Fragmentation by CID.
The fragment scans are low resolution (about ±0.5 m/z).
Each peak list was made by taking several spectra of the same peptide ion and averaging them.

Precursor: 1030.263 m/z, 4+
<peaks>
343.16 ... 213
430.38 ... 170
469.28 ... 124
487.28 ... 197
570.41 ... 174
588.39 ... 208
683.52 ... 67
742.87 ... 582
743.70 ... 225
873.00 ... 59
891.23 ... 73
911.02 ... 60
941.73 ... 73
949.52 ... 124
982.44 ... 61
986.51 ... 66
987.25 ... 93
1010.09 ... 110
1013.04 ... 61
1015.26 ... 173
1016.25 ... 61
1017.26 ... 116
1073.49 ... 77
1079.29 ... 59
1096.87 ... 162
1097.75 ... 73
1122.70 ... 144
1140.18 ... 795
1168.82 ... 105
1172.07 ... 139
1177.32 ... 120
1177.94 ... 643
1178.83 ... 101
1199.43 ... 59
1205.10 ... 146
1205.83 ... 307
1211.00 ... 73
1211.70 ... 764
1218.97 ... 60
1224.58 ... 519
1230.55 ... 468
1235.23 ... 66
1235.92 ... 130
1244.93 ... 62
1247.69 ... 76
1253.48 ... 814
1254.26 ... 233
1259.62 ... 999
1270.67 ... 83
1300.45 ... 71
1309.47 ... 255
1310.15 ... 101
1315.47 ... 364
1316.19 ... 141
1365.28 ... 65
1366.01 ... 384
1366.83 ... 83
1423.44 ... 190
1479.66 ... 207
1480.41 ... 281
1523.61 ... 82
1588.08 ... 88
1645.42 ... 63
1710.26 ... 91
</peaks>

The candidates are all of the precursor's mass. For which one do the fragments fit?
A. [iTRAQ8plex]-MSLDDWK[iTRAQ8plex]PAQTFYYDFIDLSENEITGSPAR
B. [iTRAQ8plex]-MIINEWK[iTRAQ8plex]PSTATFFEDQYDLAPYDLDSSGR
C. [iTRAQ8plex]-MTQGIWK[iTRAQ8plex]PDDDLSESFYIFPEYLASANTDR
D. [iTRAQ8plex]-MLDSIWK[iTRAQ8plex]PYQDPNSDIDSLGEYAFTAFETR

Candidate A, [iTRAQ8plex]-MSLDDWK[iTRAQ8plex]PAQTFYYDFIDLSENEITGSPAR.

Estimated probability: 0.99
Peak assignments: 343.16 -> y3, 430.38 -> y4, 469.28 -> y5-H2O, 487.28 -> y5, 570.41 -> y6-H2O, 588.39 -> y6, 683.52 -> y7-H2O, 742.87 -> b7++, 891.23 -> b10++, 941.73 -> b11++, 1015.26 -> b12++, 1073.49 -> y10, 1096.87 -> b13++, 1177.94 -> b14++ or b24+++, 1199.43 -> y28+++, 1224.58 -> y21-H2O++, 1235.92 -> b15++, 1309.47 -> b16++, 1366.01 -> b17++, 1423.44 -> b18++, 1479.66 -> b19++, 1523.61 -> b20++, 1588.08 -> b21++